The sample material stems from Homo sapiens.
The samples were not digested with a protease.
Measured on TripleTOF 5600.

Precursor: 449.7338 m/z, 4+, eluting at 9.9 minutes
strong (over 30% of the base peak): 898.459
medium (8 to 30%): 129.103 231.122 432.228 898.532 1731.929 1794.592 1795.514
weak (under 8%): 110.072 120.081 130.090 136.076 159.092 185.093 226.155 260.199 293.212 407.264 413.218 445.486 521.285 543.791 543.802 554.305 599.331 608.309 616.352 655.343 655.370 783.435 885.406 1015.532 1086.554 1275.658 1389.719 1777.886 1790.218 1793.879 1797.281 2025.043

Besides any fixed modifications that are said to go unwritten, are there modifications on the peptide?
Yes. To report: oxidation on M12.

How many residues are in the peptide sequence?
15 amino acid residues.

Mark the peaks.
  110.072 H immonium
  120.081 F immonium
  129.103 y1-H2O
  136.076 Y immonium
  185.093 b2
  260.199 y2
  407.264 y3
  432.228 b4-H2O
  521.285 b5
  554.305 y4
  655.343 y5
  885.406 y7
  898.459 precursor++

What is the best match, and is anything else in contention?
#1 SPKHAYVKDDTM(+15.99)FLK (prob. 99%)